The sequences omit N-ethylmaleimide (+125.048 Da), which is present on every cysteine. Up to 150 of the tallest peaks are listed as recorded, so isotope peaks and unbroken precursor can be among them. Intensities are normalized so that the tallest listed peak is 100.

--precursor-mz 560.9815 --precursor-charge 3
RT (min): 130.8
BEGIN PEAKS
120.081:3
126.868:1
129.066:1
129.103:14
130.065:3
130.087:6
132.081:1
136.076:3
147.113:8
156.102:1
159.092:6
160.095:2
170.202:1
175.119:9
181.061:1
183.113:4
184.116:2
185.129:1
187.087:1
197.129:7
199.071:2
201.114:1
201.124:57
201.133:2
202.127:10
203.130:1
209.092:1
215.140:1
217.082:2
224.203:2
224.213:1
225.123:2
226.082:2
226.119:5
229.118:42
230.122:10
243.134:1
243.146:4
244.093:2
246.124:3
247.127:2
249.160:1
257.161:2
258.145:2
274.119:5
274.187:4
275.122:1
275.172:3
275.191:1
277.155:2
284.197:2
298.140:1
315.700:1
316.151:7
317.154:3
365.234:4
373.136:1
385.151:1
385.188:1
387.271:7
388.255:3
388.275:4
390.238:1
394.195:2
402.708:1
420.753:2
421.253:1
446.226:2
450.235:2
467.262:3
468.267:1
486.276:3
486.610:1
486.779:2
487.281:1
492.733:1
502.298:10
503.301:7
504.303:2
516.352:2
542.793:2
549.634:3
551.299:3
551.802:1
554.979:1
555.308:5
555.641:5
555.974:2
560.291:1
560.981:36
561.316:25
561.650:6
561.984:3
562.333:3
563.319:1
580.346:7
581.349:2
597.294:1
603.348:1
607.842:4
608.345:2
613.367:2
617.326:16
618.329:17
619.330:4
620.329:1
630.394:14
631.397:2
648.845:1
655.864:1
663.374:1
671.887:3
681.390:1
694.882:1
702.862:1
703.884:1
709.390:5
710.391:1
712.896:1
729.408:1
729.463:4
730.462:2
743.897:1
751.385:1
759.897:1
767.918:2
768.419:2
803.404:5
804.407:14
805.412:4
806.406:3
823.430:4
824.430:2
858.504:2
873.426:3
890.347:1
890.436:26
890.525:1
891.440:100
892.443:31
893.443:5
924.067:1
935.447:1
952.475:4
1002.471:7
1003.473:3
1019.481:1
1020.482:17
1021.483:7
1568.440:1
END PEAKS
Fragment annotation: {"129.103": "y1-H2O", "130.087": "y1-NH3", "147.113": "y1", "197.129": "a2", "225.123": "b2", "257.161": "y2-H2O", "258.145": "y2-NH3", "275.172": "y2", "315.700": "y5++", "365.234": "y6++", "373.136": "internal-ENE", "388.255": "y3", "420.753": "y7-H2O++", "421.253": "y7-H2O++ isotope", "450.235": "b4-NH3", "467.262": "b4", "468.267": "b4 isotope", "486.276": "y12+++", "486.610": "y12+++ isotope", "516.352": "y4", "551.299": "y9++", "551.802": "y9++ isotope", "554.979": "p-H2O+++", "555.308": "p-NH3+++", "555.641": "p-NH3+++ isotope", "555.974": "p-NH3+++ 2nd isotope", "560.981": "p+++", "561.316": "p+++ isotope", "561.650": "p+++ 2nd isotope", "561.984": "p+++ 3rd isotope", "563.319": "b5-NH3", "580.346": "b5", "581.349": "b5 isotope", "607.842": "y10++", "608.345": "y10++ isotope", "613.367": "y5-NH3", "630.394": "y5", "631.397": "y5 isotope", "663.374": "y11-NH3++", "671.887": "y11++", "681.390": "a6", "694.882": "b12-H2O++", "703.884": "b12++", "709.390": "b6", "710.391": "b6 isotope", "729.463": "y6", "730.462": "y6 isotope", "767.918": "b13++", "768.419": "b13++ isotope", "806.406": "b7-NH3", "823.430": "b7", "824.430": "b7 isotope", "858.504": "y7", "935.447": "b8-NH3", "952.475": "b8"}
Peptide call: (-17.03)-QINKLENEVNKLQK
Reliability: 99%
Alternative assignments: n/a
Modifications: cyclisation to pyroglutamate on the N-terminus; Molecular formula: C73H125N21O24; Cleavages seen: 12 of 13; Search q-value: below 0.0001; Source protein: Enhancer of mRNA-decapping protein 4 homolog (Ge-1, Q9VKK1); Protein positions: 911-924; Organism: Drosophila melanogaster; Measured neutral mass: 1679.923 Da; Stretches of unproven order: Q1-I2
Further peaks fit a co-eluting peptide: VESWDDLVR (2+), giving y1 175.119, b2 229.118, y2 274.187, b3 316.151, y3 387.271, y4 502.298, y5 617.326, y6 803.404, y7 890.436, y8 1019.481

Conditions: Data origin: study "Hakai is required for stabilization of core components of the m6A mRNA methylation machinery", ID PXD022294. Species: Drosophila melanogaster. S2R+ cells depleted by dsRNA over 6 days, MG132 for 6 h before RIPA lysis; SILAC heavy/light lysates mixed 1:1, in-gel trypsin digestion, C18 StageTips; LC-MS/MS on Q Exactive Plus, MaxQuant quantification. Sample conditions: strain: S2R+; material: cells; genotype: control knockdown (lacZ dsRNA). Protein digestion was performed with trypsin. The peptide ions were fragmented by HCD; the mass spectrometer was Q Exactive Plus.